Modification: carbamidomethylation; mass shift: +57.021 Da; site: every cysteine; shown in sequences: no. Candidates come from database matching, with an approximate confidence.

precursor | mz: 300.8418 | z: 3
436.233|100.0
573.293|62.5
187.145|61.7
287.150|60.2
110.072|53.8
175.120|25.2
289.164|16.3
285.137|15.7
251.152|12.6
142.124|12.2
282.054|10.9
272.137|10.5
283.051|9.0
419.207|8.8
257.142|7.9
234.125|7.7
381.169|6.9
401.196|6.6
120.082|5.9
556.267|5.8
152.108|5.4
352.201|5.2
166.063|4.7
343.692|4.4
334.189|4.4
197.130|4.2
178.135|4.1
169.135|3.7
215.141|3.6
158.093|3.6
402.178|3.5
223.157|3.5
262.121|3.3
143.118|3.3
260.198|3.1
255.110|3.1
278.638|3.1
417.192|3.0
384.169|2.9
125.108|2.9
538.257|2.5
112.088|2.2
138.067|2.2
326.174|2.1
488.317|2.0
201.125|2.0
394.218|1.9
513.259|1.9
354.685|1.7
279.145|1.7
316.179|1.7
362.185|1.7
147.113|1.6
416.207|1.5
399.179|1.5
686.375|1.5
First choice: LTLHFNR (prob. 0.99)
Theoretical neutral mass: 899.4977 Da
Explained intensity: 82%
Source protein: Protein jagged-2 (JAG2, Q9Y219)
Protein positions: 973-979
Protein's organism: Homo sapiens
Residues the ladder does not order: none
Fragment matches: 436.233 (y3), 573.293 (y4), 187.145 (a2), 287.150 (y4++), 110.072 (imm. H), 175.120 (y1), 289.164 (y2), 285.137 (HF internal), 251.152 (LH internal), 272.137 (y2-NH3), 419.207 (y3-NH3), 257.142 (HF-CO internal), 234.125 (FN-CO internal), 120.082 (imm. F), 556.267 (y4-NH3), 352.201 (TLH internal), 343.692 (y5++), 334.189 (TLH-H2O internal), 197.130 (b2-H2O), 215.141 (b2), 158.093 (y1-NH3), 223.157 (LH-CO internal), 262.121 (FN internal), 278.638 (y4-NH3++), 112.088 (imm. R-NH3), 394.218 (y6++), 399.179 (HFN internal), 686.375 (y5)

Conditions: Sample: Homo sapiens. Digestion was done with trypsin. The peptide ions were fragmented by HCD.